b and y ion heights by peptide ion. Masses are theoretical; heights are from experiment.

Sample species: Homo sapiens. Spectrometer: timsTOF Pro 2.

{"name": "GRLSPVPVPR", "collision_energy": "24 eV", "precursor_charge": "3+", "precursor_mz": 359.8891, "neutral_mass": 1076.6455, "ions": [[234.650, 100, "y4^2"], [272.172, 98, "y2"], [354.214, 99, "b7^2"], [371.240, 58, "y3"], [452.274, 31, "b9^2"], [468.293, 100, "y4"], [610.367, 94, "b6"], [664.414, 27, "y6"], [707.420, 53, "b7"]]}

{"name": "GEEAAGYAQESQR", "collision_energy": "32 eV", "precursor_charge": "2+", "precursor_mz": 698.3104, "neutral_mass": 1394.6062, "ions": [[303.178, 50, "y2"], [316.114, 100, "b3"], [387.151, 39, "b4"], [390.210, 66, "y3"], [458.188, 57, "b5"], [515.210, 40, "b6"], [519.252, 58, "y4"], [647.311, 69, "y5"], [678.273, 48, "b7"], [718.348, 71, "y6"], [749.310, 41, "b8"], [877.369, 36, "b9"], [881.411, 57, "y7"], [938.433, 75, "y8"], [1006.411, 53, "b10"], [1009.470, 18, "y9"], [1080.507, 38, "y10"], [1221.502, 21, "b12"]]}

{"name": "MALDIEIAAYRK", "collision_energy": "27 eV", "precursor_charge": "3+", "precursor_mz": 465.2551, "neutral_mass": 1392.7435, "ions": [[203.085, 9, "b2"], [303.214, 31, "y2"], [316.169, 27, "b3"], [425.743, 27, "y7^2"], [431.196, 39, "b4"], [466.277, 28, "y3"], [482.285, 29, "y8^2"], [537.314, 9, "y4"], [539.798, 43, "y9^2"], [544.280, 24, "b5"], [596.340, 24, "y10^2"], [608.352, 100, "y5"], [631.859, 25, "y11^2"], [673.323, 25, "b6"], [721.436, 47, "y6"], [786.407, 20, "b7"], [850.478, 37, "y7"], [963.562, 19, "y8"], [1078.589, 23, "y9"]]}

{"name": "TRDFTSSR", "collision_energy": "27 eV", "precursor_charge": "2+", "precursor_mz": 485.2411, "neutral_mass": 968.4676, "ions": [[373.183, 46, "b3"], [450.231, 70, "y4"], [520.251, 60, "b4"], [597.299, 100, "y5"], [621.299, 43, "b5"], [708.331, 54, "b6"], [712.326, 31, "y6"], [795.363, 37, "b7"]]}

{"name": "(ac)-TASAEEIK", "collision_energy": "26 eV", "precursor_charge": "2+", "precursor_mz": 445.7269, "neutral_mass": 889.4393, "ions": [[260.197, 22, "y2"], [389.239, 17, "y3"], [518.282, 29, "y4"], [589.319, 43, "y5"], [631.257, 22, "b6"], [676.351, 100, "y6"], [744.341, 13, "b7"]]}

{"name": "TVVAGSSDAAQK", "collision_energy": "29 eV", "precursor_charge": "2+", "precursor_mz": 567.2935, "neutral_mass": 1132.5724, "ions": [[201.123, 4, "b2"], [275.171, 1, "y2"], [300.192, 16, "b3"], [346.208, 2, "y3"], [371.229, 6, "b4"], [417.246, 3, "y4"], [428.250, 2, "b5"], [515.282, 1, "b6"], [532.273, 3, "y5"], [602.314, 1, "b7"], [619.305, 10, "y6"], [706.337, 12, "y7"], [717.341, 1, "b8"], [763.358, 81, "y8"], [788.378, 1, "b9"], [834.395, 100, "y9"], [859.416, 1, "b10"], [933.464, 65, "y10"], [987.474, 1, "b11"], [1032.532, 1, "y11"]]}

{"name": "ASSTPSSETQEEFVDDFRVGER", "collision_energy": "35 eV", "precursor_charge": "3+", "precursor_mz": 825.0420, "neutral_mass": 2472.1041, "ions": [[347.156, 16, "b4"], [361.183, 10, "y3"], [531.241, 16, "b6"], [747.316, 34, "b8"], [763.421, 23, "y6"], [813.381, 65, "y13^2"], [863.905, 26, "y14^2"], [928.427, 33, "y15^2"], [993.475, 9, "y8"], [1015.458, 19, "y17^2"], [1063.985, 100, "y18^2"], [1105.464, 23, "b11"], [1114.509, 25, "y19^2"], [1158.025, 18, "y20^2"], [1381.575, 4, "b13"]]}